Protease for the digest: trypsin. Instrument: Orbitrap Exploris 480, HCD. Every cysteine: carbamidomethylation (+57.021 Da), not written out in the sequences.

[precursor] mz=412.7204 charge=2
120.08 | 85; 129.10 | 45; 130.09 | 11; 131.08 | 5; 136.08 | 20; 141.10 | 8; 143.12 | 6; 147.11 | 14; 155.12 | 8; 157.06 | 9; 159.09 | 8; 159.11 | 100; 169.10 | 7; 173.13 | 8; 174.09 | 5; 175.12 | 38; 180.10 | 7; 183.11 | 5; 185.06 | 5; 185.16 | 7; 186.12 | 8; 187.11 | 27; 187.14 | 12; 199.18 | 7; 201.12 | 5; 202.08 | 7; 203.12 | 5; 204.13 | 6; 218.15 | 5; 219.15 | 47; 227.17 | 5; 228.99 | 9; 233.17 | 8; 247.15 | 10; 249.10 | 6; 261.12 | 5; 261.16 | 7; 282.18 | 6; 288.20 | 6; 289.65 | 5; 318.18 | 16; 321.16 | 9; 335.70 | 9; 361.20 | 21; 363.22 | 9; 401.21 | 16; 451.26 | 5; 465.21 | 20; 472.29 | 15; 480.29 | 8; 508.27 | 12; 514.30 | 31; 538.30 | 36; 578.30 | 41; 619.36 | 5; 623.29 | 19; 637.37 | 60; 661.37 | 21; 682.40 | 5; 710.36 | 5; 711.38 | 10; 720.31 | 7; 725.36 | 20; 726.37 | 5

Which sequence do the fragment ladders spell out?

A neutral mass of 823.426 Da follows from the precursor at m/z 412.7204 with charge 2+.

For the y series, read from the C-terminus and start from water plus a proton (19.018):
y1 147.11: +128.09 = K
y2 204.13: +57.02 = G
y3 261.16: +57.03 = G
y4 318.18: +57.02 = G
y5 465.21: +147.03 = M(+15.99)
y6 578.30: +113.09 = L/I
y7 725.36: +147.06 = F
MH+ exceeds the last y ion by 99.07, corresponding to V

The matched sequence, VFIM(+15.99)GGGK, has a theoretical mass of 823.426 Da. The masses do not tell L from I, so that choice is not read from the ladders.

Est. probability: 99%
Peak labels: F immonium (120.08) | y1-H2O (129.10) | y1-NH3 (130.09) | y1 (147.11) | y2-H2O (186.12) | y2-NH3 (187.11) | y2 (204.13) | a2 (219.15) | b2 (247.15) | y3 (261.16) | y6²⁺ (289.65) | y4 (318.18) | y5-CH4SO (401.21) | y5 (465.21) | y6-CH4SO (514.30) | y6 (578.30) | y7-CH4SO (661.37) | y7 (725.36)